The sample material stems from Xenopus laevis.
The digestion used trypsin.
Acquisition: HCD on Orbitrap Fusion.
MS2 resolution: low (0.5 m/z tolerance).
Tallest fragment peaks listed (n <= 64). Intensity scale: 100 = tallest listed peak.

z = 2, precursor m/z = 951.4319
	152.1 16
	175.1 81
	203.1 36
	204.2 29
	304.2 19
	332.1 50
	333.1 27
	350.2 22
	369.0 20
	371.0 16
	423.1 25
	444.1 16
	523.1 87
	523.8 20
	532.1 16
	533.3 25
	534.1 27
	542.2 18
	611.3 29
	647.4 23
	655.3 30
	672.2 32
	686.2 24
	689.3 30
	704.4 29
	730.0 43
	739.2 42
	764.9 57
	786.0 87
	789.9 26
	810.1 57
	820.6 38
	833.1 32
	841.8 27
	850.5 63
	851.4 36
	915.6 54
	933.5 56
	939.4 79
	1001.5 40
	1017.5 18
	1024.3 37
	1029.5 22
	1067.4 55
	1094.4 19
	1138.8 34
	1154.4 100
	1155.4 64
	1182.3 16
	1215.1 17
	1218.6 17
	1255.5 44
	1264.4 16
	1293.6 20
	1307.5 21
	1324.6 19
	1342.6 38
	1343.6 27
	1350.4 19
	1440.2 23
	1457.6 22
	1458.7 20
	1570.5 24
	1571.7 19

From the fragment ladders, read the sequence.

The precursor at m/z 951.4319, charge 2+, has a neutral mass of 1900.849 Da.

For the y series, read from the C-terminus and start from water plus a proton (19.018):
y ion 523.1: +504.1 = a gap that this step does not resolve
y ion 739.2: +216.1 = tentatively C + L/I, or D + T, or E + S, order unknown
y ion 810.1: +70.9 = A
y ion 939.4: +129.3 = E
y ion 1067.4: +128.0 = K/Q
y ion 1154.4: +87.0 = S
y ion 1255.5: +101.1 = T
y ion 1342.6: +87.1 = S
y ion 1457.6: +115.0 = D
y ion 1570.5: +112.9 = L/I
Subtracting the last y ion from MH+: 331.4 = a gap that this step does not resolve

From the N-terminus, the b series, with one proton (1.007) as its origin:
b2 203.1: +202.1 = tentatively A + M, or C + V, or D + S, or T + T, order unknown
b3 332.1: +129.0 = E
b ion 1264.4: +932.3 = a gap that this step does not resolve

From b 1264.4, y 739.2 and the neutral mass: 100.7 = T
From b 1264.4, y 523.1 and the neutral mass: 115.4 = D

The steps fix {202.1}ELDSTS(K/Q)EATD{504.1}, where a mass stands for residues that they leave open. I and L are not distinguished.

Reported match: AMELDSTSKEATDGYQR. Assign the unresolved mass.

202.1: AM, 202.078 by calculation
504.1: GYQR, 504.244 by calculation
Whole peptide: calculated 1900.847 Da, measured 1900.849.

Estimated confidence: 99%
Annotated peaks: 523.1 [y4]; 739.2 [y6]; 810.1 [y7]; 939.4 [y8]; 1067.4 [y9]; 534.1 [y9^2]; 1154.4 [y10]; 1255.5 [y11]; 1342.6 [y12]; 672.2 [y12^2]; 1457.6 [y13]; 1570.5 [y14]; 786.0 [y14^2]; 850.5 [y15^2]; 915.6 [y16^2]; 203.1 [b2]; 332.1 [b3]; 1264.4 [b12]; 1324.6 [y12-H2O]; 542.2 [b5-H2O]; 304.2 [a3]; 532.1 [a5]; 175.1 [y1 or a2]; 1155.4 [y10 13C]; 1343.6 [y12 13C]; 1458.7 [y13 13C]; 1571.7 [y14 13C]